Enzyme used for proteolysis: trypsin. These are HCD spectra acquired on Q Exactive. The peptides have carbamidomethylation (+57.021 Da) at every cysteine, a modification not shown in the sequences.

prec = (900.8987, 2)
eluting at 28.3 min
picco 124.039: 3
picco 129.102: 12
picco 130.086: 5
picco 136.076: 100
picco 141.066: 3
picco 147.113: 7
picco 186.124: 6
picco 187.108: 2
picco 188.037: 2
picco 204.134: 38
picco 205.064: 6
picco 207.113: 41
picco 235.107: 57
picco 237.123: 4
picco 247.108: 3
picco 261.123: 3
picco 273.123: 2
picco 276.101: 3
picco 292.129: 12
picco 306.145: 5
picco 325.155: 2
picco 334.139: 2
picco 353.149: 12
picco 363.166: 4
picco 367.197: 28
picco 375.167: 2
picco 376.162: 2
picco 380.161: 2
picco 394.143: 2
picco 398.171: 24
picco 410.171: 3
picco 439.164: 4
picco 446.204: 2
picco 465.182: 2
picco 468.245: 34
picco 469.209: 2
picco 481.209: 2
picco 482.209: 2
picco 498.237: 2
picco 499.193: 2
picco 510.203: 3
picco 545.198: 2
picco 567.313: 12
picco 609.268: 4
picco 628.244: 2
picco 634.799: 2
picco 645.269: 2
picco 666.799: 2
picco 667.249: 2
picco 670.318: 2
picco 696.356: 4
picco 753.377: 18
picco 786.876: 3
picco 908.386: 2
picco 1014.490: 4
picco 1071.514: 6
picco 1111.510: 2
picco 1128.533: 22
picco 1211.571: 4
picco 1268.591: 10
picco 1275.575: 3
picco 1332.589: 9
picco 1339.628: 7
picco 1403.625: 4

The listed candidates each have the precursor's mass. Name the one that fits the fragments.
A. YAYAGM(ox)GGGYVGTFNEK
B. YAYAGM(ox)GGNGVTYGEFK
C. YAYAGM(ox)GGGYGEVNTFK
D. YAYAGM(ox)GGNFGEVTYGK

Pick D, YAYAGM(ox)GGNFGEVTYGK. Matched b and y ions by option: 11 for A, 11 for B, 11 for C and 17 for D.

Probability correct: 0.99
Ion assignments:
* 129.102 = y1-H2O
* 130.086 = y1-NH3
* 136.076 = imm(Y)
* 147.113 = y1
* 186.124 = y2-H2O
* 187.108 = y2-NH3
* 204.134 = y2
* 205.064 = int(GM(ox))
* 207.113 = a2
* 235.107 = b2
* 276.101 = int(AGM(ox))
* 292.129 = int(YAG)
* 306.145 = int(AYA)
* 334.139 = int(FGE)
* 363.166 = int(AYAG)
* 367.197 = y3
* 376.162 = int(GGNF)
* 380.161 = b3-H2O
* 398.171 = b3
* 439.164 = int(YAGM(ox))
* 468.245 = y4
* 469.209 = b4
* 567.313 = y5
* 609.268 = b6-CH4SO
* 634.799 = y13-CH4SO 2+
* 666.799 = y13 2+
* 696.356 = y6
* 753.377 = y7
* 1014.490 = y9
* 1071.514 = y10
* 1111.510 = y11-NH3
* 1128.533 = y11
* 1211.571 = y12-CH4SO
* 1268.591 = y13-CH4SO
* 1275.575 = y12
* 1332.589 = y13
* 1339.628 = y14-CH4SO
* 1403.625 = y14